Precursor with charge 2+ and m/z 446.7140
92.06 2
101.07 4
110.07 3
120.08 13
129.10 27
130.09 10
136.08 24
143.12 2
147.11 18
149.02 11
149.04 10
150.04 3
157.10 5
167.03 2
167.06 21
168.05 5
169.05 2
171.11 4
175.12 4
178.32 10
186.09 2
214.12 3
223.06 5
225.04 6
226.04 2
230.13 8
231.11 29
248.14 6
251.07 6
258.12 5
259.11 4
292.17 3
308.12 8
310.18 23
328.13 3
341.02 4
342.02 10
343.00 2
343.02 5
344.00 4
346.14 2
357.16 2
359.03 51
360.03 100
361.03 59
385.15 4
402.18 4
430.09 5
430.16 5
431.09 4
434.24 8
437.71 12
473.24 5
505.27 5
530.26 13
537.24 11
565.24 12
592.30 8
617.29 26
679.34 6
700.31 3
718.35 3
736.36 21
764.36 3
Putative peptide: QFSGYYK
Confidence: 99%
Close rivals: none in contention
Chemical formula: C43H57N9O12
Cleavages seen: 6 of 6
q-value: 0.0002
Fragment annotation:
- y1 +K, 147.11
- y2 +Y, 310.18
- y3 +Y, 473.24
- y4 +G, 530.26
- y5 +S, 617.29
- y6 +F, 764.36
- y1-H2O, 129.10
- y1-NH3, 130.09
- y2-H2O, 292.17
- b2-H2O, 258.12
- b2-NH3, 259.11
- b3-NH3, 346.14
- b4-H2O, 402.18
- b5-H2O, 565.24
- a1, 101.07
- a2, 248.14
- p-H2O²⁺, 437.71
- int. SGY, 308.12
- Imm-F, 120.08
- Imm-Y, 136.08

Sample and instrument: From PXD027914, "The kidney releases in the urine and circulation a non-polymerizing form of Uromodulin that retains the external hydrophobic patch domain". Sample details: organism: Homo sapiens; method: Orbitrap Fusion Lumos, trypsin digest, EThcD. Proteolysis was carried out with trypsin. The data were collected using HCD fragmentation.